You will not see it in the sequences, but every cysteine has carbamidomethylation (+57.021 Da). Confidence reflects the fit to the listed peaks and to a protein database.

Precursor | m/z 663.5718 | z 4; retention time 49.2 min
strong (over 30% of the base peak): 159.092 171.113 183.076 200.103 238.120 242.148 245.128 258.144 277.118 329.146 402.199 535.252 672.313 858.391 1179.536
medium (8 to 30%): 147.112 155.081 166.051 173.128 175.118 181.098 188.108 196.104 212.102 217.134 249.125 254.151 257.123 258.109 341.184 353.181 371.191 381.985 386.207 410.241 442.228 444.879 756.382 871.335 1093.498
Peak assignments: {"200.10": "b(2)", "672.31": "y(5)", "1179.54": "y(9)", "242.15": "internal LQ", "183.08": "b(2)-NH3", "277.12": "internal FE", "329.15": "b(3)", "171.11": "internal LG", "858.39": "y(6)", "258.14": "y(2)-H2O", "159.09": "Imm-W", "535.25": "y(4)", "147.11": "y(1)", "442.23": "b(4)", "386.21": "y(3)-H2O", "371.19": "internal QEL", "353.18": "internal QEL-H2O", "257.12": "internal QQ", "258.11": "internal QE", "249.13": "internal FE-CO"}
Assignment: AQELQQTGVLGAFESSFWHMQEK 0.90
PTMs: none
Molecular formula: C118H175N31O37S
Monoisotopic mass: 2650.2486 Da
Intensity explained: 62%
Bond coverage: 8 of 22
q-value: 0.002
Neutral mass: 2650.258 Da
Order not fixed by the main ion series: A1-Q2, Q5-E14, S15-F17, M20-E22

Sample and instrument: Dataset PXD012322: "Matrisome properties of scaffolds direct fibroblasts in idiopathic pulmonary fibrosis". The sample was taken from Homo sapiens. Experimental condition: clinical group: healthy. Digestion was done with trypsin. Measured on Q Exactive (HCD).